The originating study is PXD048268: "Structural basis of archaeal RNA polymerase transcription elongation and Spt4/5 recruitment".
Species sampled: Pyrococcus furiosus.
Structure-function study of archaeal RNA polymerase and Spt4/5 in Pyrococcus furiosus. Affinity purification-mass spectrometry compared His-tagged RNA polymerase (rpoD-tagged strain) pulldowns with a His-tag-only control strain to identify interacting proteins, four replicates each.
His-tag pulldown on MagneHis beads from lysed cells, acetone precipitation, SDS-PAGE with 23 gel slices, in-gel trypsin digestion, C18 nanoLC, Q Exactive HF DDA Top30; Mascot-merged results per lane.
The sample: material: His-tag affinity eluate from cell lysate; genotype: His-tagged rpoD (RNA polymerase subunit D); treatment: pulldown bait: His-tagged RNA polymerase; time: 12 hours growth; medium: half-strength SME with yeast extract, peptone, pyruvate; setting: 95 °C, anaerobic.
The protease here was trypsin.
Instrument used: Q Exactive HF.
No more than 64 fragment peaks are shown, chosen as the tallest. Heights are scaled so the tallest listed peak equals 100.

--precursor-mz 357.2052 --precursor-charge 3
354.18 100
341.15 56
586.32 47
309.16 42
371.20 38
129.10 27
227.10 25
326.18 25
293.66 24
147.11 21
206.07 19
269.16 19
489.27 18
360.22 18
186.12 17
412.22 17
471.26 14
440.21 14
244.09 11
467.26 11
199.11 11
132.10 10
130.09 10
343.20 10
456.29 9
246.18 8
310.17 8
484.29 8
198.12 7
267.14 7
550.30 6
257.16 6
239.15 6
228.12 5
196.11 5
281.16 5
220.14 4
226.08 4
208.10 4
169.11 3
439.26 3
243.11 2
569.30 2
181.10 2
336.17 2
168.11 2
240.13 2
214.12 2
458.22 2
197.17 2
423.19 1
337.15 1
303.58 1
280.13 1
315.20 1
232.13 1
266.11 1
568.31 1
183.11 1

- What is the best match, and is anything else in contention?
  - KGANLPENVK	99%

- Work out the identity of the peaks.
  130.09 [y1-NH3]; 147.11 [y1]; 168.11 [b2-H2O]; 199.11 [int PE-CO]; 214.12 [int NV]; 226.08 [int EN-H2O]; 227.10 [int PE]; 239.15 [b3-H2O]; 240.13 [b3-NH3]; 243.11 [int GAN]; 244.09 [int EN]; 246.18 [y2]; 257.16 [b3]; 293.66 [y5²⁺]; 341.15 [int PEN]; 343.20 [y3-NH3]; 354.18 [b4-NH3]; 360.22 [y3]; 371.20 [b4]; 440.21 [int PENV]; 456.29 [a5]; 467.26 [b5-NH3]; 471.26 [y9²⁺]; 484.29 [b5]; 489.27 [y4]; 568.31 [y5-H2O]; 586.32 [y5]

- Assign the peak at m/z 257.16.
  The ion observed at m/z 257.16 is b3. It represents the first 3 residues (KGA), charge 1+.

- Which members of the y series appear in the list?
  y1, y2, y3, y4, y5 and y9.